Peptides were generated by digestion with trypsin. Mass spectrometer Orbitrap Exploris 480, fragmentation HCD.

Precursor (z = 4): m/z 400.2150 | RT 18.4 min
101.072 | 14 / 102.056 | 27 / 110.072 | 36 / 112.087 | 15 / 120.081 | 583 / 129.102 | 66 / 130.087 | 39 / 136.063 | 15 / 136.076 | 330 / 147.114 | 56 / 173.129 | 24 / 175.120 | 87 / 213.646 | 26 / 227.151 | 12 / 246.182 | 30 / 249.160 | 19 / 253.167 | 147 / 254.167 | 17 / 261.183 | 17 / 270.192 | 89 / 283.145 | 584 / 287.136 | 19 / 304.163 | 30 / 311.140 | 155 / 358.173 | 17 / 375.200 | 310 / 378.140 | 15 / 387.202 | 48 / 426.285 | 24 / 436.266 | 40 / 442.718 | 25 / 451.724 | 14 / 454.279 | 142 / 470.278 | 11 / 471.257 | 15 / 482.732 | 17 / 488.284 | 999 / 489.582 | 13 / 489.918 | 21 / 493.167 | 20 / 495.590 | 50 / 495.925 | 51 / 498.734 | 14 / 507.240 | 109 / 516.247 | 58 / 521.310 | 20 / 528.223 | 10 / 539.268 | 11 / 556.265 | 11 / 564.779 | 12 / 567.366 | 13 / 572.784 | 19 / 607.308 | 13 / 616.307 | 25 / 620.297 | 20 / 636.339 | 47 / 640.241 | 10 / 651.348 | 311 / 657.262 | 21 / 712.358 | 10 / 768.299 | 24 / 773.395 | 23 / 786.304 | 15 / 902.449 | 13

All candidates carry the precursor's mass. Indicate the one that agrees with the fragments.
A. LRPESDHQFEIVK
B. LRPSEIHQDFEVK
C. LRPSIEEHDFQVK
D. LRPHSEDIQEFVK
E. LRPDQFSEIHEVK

Answer: C (LRPSIEEHDFQVK).

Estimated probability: 99%
Identified fragments: Imm-Q = 101.07; Imm-E = 102.06; Imm-H = 110.07; Imm-R-NH3 = 112.09; Imm-F = 120.08; y1-H2O = 129.10; y1-NH3 = 130.09; y1 = 147.11; b3-H2O++ = 175.12; y2 = 246.18; b2-NH3 = 253.17; b2 = 270.19; y6++ = 387.20; a4 = 426.29; b4-H2O = 436.27; y7-H2O++ = 442.72; y7++ = 451.72; b4 = 454.28; y12+++ = 495.59; y12+++ M+1 = 495.93; y8-H2O++ = 507.24; y8++ = 516.25; y4 = 521.31; int HDFQ = 528.22; b9++ = 539.27; int PSIEE = 556.27; b5 = 567.37; y9++ = 572.78; y10++ = 616.31; y5 = 636.34; y6 = 773.40; y7 = 902.45